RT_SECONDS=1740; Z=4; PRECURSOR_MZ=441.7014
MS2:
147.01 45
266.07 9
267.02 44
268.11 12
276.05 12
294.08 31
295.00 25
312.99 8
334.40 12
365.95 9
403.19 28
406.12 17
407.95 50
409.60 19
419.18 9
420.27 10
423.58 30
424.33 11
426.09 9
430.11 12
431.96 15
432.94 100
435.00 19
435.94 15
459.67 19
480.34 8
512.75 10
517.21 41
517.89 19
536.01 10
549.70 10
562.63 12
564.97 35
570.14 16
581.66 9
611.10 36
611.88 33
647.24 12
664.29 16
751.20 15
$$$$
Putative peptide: C(cam)VAYAESHDQ(deam)ALVGDK (speculative, 35%) or something else (fair, 65%)
Precursor neutral mass: 1762.776 Da
What each peak is: y1 147.01 | y8^2+ 423.58 | y10^2+ 536.01 | b8^2+ 459.67 | b9^2+ 517.21 | b10^2+ 581.66

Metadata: The digest was prepared with trypsin. Acquired with CID fragmentation. The fragment scans are low resolution (about ±0.5 m/z).